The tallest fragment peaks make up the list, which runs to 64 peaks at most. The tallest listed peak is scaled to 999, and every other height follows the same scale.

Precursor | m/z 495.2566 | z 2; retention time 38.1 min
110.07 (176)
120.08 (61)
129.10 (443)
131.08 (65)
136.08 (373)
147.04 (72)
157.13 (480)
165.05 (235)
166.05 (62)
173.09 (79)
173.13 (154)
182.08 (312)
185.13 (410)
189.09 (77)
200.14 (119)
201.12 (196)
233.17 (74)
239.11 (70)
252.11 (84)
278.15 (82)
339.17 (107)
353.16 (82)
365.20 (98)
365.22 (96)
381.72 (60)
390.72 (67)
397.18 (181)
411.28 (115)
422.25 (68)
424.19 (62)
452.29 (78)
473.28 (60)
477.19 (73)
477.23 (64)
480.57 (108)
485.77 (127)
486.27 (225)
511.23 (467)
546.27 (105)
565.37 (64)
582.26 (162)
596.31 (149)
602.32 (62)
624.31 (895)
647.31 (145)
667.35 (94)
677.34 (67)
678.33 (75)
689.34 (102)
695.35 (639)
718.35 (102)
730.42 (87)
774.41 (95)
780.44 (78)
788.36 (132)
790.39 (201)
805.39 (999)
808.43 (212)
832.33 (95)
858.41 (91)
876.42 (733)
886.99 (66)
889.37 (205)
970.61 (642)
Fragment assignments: 182.08 (y1 +Y); 546.27 (y4 +HNI); 647.31 (y5 +T); 718.35 (y6 +A); 805.39 (y7 +S); 876.42 (y8 +A); 185.13 (b2 +IA); 695.35 (b7); 808.43 (b8 +I); 788.36 (y7-NH3); 858.41 (y8-H2O); 677.34 (b7-H2O); 339.17 (b7-H2O^2); 157.13 (a2); 667.35 (a7); 173.09 (int(AT)); 239.11 (int(TH)); 252.11 (int(HN)); 353.16 (int(THN)); 365.20 (int(HNI)); 397.18 (int(SATH)); 424.19 (int(ATHN)); 110.07 (imm. H); 136.08 (imm. Y)
Possible sequences:
1) IASATHNIY, 0.99
Molecular formula: C44H68N12O14
Monoisotopic mass: 988.4978 Da
Explained intensity: 48%
Species: Homo sapiens
Order not fixed by the main ion series: H6-N7

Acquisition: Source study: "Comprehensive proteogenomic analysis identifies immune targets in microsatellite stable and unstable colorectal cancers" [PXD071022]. Sample source (organism): Homo sapiens. There was no protease digestion in this experiment. Instrument of acquisition: Orbitrap Ascend.